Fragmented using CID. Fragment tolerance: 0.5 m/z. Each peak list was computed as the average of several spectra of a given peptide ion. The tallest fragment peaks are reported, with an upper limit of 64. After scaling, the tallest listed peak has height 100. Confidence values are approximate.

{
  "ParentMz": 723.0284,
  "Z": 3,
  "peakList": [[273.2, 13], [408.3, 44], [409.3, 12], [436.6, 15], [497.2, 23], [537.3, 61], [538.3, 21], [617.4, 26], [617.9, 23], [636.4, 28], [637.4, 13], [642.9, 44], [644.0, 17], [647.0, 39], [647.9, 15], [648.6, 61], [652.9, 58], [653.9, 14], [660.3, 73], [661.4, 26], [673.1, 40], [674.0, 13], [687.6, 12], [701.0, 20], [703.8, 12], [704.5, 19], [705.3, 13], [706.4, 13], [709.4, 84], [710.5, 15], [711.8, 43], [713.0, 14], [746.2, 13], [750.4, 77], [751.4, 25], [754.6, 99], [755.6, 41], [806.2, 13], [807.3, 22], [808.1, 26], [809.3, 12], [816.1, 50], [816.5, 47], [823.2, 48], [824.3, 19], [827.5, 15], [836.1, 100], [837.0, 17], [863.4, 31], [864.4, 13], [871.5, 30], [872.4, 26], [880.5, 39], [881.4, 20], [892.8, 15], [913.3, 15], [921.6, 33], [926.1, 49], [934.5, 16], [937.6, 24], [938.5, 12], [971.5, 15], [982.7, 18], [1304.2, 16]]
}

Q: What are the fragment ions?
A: 408.3 y3, 537.3 y4, 636.4 y5, 750.4 y6, 863.4 y7, 934.5 y8, 673.1 y12^2, 754.6 y13^2, 836.1 y14^2, 921.6 y16^2, 497.2 b5, 660.3 b6, 617.4 b11^2, 652.9 b12^2, 709.4 b13^2, 816.1 b15^2, 880.5 b16^2, 937.6 b17^2, 871.5 b16-18^2, 409.3 y3 M+1, 538.3 y4 M+1, 637.4 y5 M+1, 661.4 b6 M+1, 751.4 y6 M+1, 864.4 y7 M+1

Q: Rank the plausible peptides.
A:
1. Q[Gln->pyro-Glu]ITGNYYPELAALNVENFK 99%

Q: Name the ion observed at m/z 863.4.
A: m/z 863.4 = y7; the last 7 residues (LNVENFK), charge 1+.